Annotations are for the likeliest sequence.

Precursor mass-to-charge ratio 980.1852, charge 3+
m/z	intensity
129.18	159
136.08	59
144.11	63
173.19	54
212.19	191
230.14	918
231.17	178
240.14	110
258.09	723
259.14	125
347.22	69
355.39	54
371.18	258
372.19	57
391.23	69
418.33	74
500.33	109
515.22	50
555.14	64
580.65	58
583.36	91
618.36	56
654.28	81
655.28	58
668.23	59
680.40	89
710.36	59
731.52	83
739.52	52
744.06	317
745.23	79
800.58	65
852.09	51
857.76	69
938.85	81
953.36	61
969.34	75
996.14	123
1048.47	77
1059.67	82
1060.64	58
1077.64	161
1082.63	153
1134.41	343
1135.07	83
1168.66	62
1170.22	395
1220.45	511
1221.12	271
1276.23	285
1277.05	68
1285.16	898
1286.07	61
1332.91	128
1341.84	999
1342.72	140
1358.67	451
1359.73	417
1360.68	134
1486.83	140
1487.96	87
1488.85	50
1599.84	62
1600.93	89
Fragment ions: 230.14 = a2, 1285.16 = y24(2+), 258.09 = b2, 1220.45 = y23(2+), 1358.67 = y14, 1359.73 = y14 13C, 1134.41 = y21(2+), 744.06 = y15(2+), 371.18 = b3, 129.18 = y1-H2O, 1486.83 = y15, 240.14 = b2-H2O, 500.33 = b4, 583.36 = b5-H2O, 1487.96 = y15 13C, 731.52 = y7, 1059.67 = y11, 654.28 = b6-H2O, 938.85 = y18(2+), 1048.47 = b19(2+), 418.33 = y4, 347.22 = y3, 800.58 = y16(2+), 1599.84 = y16, 136.08 = Imm-Y, 1060.64 = y11 13C, 372.19 = b3 13C, 618.36 = y6
What it could be: {"[+57.0215]-SLIETANYNYIIKPSDSGALIAEATVK": "moderate"}

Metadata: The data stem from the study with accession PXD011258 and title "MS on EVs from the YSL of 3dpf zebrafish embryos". The analysed material came from Danio rerio. Sample conditions: material: extracellular vesicles. The protease here was trypsin. The fragmentation method was HCD, and the measurements were made on LTQ Orbitrap. Fragment tolerance: 0.5 m/z.